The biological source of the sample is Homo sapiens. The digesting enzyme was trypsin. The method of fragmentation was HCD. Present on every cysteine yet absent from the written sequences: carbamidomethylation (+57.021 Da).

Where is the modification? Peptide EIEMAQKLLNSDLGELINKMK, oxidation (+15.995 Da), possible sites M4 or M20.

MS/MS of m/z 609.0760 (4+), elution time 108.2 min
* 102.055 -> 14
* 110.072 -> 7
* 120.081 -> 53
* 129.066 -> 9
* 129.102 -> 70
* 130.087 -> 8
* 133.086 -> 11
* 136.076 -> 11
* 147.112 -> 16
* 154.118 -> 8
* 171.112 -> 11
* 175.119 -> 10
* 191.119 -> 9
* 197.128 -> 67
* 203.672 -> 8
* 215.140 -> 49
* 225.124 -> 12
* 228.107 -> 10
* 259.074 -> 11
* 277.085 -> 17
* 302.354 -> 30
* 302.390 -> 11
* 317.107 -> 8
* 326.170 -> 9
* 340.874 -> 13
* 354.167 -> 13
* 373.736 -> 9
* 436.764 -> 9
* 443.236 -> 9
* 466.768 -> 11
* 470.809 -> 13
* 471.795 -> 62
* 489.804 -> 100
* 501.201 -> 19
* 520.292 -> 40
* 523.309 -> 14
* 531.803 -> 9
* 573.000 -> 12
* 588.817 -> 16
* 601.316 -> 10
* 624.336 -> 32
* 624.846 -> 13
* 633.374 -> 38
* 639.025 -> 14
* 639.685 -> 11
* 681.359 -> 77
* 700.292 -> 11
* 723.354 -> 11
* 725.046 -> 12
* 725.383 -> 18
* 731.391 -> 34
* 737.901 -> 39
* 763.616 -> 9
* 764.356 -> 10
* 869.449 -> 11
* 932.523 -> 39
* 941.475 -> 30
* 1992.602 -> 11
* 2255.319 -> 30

Assigned site M4: EIEM(+15.99)AQKLLNSDLGELINKMK. The signal assigned to y4 at 520.292, y12^2 at 681.359 and y13^2 at 737.901 is compatible with M4 and not with M20.

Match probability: 0.99
What each peak is: y1 at 147.11, y4 at 520.29, y5 at 633.37, y6^2 at 373.74, y8 at 932.52, y8^2 at 466.77, y9^2 at 523.31, y11^2 at 624.34, y12^2 at 681.36, y13^2 at 737.90, y17^3 at 639.03, y1-H2O at 129.10, y1-NH3 at 130.09, b2-H2O at 225.12, b3-H2O at 354.17, b4-H2O at 501.20, b6-H2O at 700.29, b8-H2O at 941.48, a1 at 102.06, a2 at 215.14, internal NSD at 317.11